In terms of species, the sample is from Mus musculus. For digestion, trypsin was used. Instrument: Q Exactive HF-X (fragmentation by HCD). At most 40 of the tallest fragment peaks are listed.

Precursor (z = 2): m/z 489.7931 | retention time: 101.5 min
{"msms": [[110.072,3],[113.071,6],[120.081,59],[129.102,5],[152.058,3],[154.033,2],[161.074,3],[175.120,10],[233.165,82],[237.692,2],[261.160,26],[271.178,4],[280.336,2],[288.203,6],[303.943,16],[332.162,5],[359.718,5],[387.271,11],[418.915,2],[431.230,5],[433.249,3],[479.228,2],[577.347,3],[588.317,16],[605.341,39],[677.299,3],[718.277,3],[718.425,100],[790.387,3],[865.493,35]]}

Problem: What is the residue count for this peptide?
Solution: 7 residues long.

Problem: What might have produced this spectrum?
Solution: LFIW(diox)VLR (confidence 90%)

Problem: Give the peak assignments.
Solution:
y1 175.120
y2 288.203
y3 387.271
y4 605.341
y5 718.425
y5 2+ 359.718
y6 865.493
y6 2+ 433.249
b2 261.160
y2-NH3 271.178
y4-NH3 588.317
a2 233.165
int IW(diox) 332.162
int IW(diox)V 431.230
int FIW(diox) 479.228
immonium F 120.081

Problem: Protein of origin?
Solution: GDP-L-fucose synthase (Gfus, P23591), residues 226 to 232.

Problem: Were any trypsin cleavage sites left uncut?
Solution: None.